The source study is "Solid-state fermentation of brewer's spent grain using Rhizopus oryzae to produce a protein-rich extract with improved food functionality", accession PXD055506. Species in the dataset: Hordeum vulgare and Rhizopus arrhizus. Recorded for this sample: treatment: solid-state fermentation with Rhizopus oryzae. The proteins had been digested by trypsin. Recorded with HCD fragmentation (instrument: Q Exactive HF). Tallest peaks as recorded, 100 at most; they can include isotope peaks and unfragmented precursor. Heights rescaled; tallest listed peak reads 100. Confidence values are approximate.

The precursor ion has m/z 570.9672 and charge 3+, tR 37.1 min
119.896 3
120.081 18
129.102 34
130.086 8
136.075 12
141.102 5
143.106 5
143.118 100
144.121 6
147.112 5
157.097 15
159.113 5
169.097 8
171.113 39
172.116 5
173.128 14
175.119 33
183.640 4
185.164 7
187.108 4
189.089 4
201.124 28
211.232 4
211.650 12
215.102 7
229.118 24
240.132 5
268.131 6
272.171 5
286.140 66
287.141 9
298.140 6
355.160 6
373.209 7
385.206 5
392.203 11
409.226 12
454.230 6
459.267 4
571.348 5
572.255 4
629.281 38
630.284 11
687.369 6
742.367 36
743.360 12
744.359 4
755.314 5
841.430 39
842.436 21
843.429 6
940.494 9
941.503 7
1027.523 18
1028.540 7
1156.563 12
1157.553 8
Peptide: AVDLGVESVVIGM(+31.99)PHR (confidence 0.90)
PTMs: dioxidation on M13
Elemental formula: C73H123N21O24S
Precursor error: +1.6 ppm
Share of listed intensity explained: 75%
Stretches of unproven order: A1-V2, L4-V6, G12-M13, P14-H15
Labelled peaks:
129.102 int(GV-CO)
143.118 a2
144.121 a2 isotope
157.097 int(GV)
159.113 int(SV-CO)
169.097 int(SV-H2O)
171.113 b2
172.116 b2 isotope
175.119 y1
187.108 int(SV)
201.124 int(DL-CO)
215.102 int(VD)
229.118 int(DL)
268.131 b3-H2O
286.140 b3
287.141 b3 isotope
385.206 int(VDLG)
392.203 y3-NH3
409.226 y3
629.281 y5
630.284 y5 isotope
742.367 y6
841.430 y7
842.436 y7 isotope
940.494 y8
941.503 y8 isotope
1027.523 y9
1156.563 y10